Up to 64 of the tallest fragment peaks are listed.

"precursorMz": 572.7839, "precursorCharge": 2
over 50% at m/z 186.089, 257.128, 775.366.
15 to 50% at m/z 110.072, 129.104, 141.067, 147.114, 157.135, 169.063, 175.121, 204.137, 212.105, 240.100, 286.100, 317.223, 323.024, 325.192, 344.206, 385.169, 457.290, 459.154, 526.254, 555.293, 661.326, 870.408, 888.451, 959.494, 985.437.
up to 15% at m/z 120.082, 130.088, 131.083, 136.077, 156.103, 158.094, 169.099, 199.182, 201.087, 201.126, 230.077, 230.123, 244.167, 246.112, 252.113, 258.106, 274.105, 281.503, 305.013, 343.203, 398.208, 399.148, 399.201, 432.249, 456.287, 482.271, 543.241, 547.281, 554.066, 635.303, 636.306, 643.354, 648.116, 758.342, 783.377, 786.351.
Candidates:
1. ANALNNDDLGK (0.99)
Modified residues: none
Molecular formula: C46H77N15O19
Precursor error: +1.1 ppm
Explained intensity: 46%
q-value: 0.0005
Organism: Drosophila melanogaster
Neutral mass: 1143.553 Da
Fragment ions: 186.089 b2 | 775.366 y7 | 257.128 b3 | 129.104 y1-H2O | 959.494 y9 | 888.451 y8 | 204.137 y2 | 169.063 b2-NH3 | 317.223 y3 | 661.326 y6 | 147.114 y1 | 240.100 b3-NH3 | 459.154 int NNDD | 758.342 y7-NH3 | 158.094 a2 | 130.088 y1-NH3 | 432.249 y4 | 547.281 y5

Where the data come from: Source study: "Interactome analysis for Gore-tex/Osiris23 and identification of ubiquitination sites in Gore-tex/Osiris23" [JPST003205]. Organism: Drosophila melanogaster. Recorded for this sample: strain: Schneider 2 (S2) cells; material: cultured cells; medium: Sf-900II serum-free medium. Digestion enzyme: trypsin.